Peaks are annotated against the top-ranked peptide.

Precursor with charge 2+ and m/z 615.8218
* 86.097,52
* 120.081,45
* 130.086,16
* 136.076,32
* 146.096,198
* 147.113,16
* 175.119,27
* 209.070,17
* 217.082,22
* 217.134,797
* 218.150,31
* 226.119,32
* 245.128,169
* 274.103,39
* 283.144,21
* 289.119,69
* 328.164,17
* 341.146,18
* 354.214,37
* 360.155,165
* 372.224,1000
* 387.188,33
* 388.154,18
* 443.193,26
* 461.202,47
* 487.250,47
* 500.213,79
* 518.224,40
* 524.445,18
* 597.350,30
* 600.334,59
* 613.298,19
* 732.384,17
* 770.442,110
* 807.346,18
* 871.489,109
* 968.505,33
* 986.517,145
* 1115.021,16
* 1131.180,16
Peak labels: 147.113 y1 +K, 218.150 y2 +A, 372.224 y4 +PG, 487.250 y5 +D, 600.334 y6 +I, 770.442 y8 +GL, 871.489 y9 +T, 986.517 y10 +D, 245.128 b2 +(+26)-AF, 360.155 b3 +D, 461.202 b4 +T, 518.224 b5 +G, 130.086 y1-NH3, 354.214 y4-H2O, 968.505 y10-H2O, 443.193 b4-H2O, 500.213 b5-H2O, 613.298 b6-H2O, 217.134 a2, 217.082 internal-DT, 226.119 internal-PGA, 274.103 internal-DTG, 341.146 internal-DPGA, 387.188 internal-DTGL, 86.097 immonium L/I, 120.081 immonium F
Candidate peptides:
1. (+26)-AFDTGLIDPGAK | good, 85%
2. none of these | speculative, 15%
Calculated mass: 1229.6292 Da
Intensity explained: 86%
Bond coverage: 9 of 11
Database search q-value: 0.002
Protein: Putative blue (Type 1) copper domain protein (NVIE_027550, A0A060HVG4)
Taxon: Nitrososphaera viennensis
Observed mass: 1229.629 Da

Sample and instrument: The specimen is from Nitrososphaera viennensis EN76. Recorded for this sample: strain: EN76; material: membrane fraction; medium: freshwater medium with ammonium chloride and pyruvate; setting: continuous bioreactor culture; extract: n-dodecyl-beta-D-maltoside solubilised membrane proteins, gel bands. Digest: trypsin. The measurements were made on Q Exactive HF. Charge deconvolution was applied to those fragments whose charge was readable.